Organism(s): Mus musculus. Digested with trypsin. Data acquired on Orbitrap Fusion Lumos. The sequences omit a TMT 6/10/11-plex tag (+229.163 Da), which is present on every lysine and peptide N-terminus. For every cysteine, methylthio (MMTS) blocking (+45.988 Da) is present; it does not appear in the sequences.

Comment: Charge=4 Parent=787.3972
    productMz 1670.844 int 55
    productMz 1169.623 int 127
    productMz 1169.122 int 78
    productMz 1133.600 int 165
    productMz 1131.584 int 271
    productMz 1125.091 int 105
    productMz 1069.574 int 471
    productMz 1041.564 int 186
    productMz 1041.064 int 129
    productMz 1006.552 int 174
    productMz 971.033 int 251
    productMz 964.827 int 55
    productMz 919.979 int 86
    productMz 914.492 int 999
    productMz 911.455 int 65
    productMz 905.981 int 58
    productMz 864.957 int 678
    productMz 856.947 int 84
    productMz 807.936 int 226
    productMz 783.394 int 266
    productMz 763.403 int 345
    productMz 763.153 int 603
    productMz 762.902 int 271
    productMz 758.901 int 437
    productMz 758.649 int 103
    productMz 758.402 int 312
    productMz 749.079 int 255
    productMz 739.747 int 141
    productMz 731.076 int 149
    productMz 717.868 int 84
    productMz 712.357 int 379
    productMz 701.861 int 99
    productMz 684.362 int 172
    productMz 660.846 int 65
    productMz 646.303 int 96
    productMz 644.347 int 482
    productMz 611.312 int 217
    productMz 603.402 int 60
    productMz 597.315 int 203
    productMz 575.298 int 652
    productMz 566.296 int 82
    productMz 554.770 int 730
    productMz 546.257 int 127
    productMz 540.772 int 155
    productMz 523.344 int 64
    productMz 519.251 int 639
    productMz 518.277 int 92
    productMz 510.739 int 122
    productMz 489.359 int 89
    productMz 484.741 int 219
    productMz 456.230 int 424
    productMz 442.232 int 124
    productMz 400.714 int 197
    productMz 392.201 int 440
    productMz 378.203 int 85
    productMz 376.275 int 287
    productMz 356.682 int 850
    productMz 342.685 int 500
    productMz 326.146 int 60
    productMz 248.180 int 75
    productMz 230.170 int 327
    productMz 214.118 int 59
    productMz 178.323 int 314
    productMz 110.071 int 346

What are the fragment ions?
mz,ion
376.275,y1
489.359,y2
603.402,y3
1131.584,y8
566.296,y8 2+
644.347,y9 2+
701.861,y10 2+
758.402,y11 2+
807.936,y12 2+
864.957,y13 2+
914.492,y14 2+
971.033,y15 2+
1006.552,y16 2+
518.277,b3
575.298,b4
712.357,b5
356.682,b5 2+
783.394,b6
392.201,b6 2+
911.455,b7
456.230,b7 2+
484.741,b8 2+
905.981,y14-NH3 2+
1041.064,y17-H3PO4 2+
1069.574,y18-H3PO4 2+
1133.600,y19-H3PO4 2+
1169.122,y20-H3PO4 2+
519.251,b9-H3PO4 2+
554.770,b10-H3PO4 2+
611.312,b11-H3PO4 2+
660.846,b12-H3PO4 2+
717.868,b13-H3PO4 2+
684.362,a5
762.902,precursor-H3PO4 4+
214.118,int(VN)
442.232,int(NVLD)
110.071,imm H
230.170,whole tag
758.901,y11 2+ 13C
763.153,precursor-H3PO4 4+ 13C
763.403,precursor-H3PO4 4+ 13C2
1041.564,y17-H3PO4 2+ 13C
1169.623,y20-H3PO4 2+ 13C

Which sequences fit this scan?
NSSGHAQGS[+79.9663]AIVNVLDRPGPCQNLK
Estimated probability: 0.99
Competing matches: none

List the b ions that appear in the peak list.
b3, b4, b5, b6, b7 and b8.